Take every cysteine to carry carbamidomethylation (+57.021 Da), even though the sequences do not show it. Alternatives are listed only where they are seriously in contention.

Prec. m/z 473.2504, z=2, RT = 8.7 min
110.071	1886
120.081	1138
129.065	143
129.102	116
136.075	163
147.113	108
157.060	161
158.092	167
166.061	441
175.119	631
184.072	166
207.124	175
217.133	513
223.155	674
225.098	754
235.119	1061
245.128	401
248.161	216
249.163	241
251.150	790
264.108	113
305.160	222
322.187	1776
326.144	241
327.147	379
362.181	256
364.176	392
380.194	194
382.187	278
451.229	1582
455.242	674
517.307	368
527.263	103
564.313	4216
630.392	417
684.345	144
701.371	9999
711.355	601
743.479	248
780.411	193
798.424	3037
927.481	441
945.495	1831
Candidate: FPHLEFR
Estimated confidence: secure
Mods: none; Elemental formula: C46H64N12O10; Theoretical neutral mass: 944.4868 Da; Mass error: -0.6 ppm; Matched intensity: 84%; Bond coverage: 6 of 6; Neutral mass: 944.486 Da
Peak assignments: y(5) (701.37), y(4) (564.31), y(6) (798.42), H immonium (110.07), precursor (945.50), y(2) (322.19), y(3) (451.23), F immonium (120.08), PH internal (235.12), HL internal (251.15), HL-CO internal (223.16), y(1) (175.12), a(2) (217.13), b(2) (245.13), b(3)-H2O (364.18), b(3) (382.19), HLE-H2O internal (362.18), y(2)-NH3 (305.16), HLE internal (380.19), y(6)-H2O (780.41), PH-CO internal (207.12), y(1)-NH3 (158.09), y(5)-NH3 (684.35), HLEF internal (527.26)

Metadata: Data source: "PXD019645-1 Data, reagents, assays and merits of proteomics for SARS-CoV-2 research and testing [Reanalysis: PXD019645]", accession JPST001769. Digestion protease: trypsin. For these measurements the instrument was Orbitrap Fusion Lumos.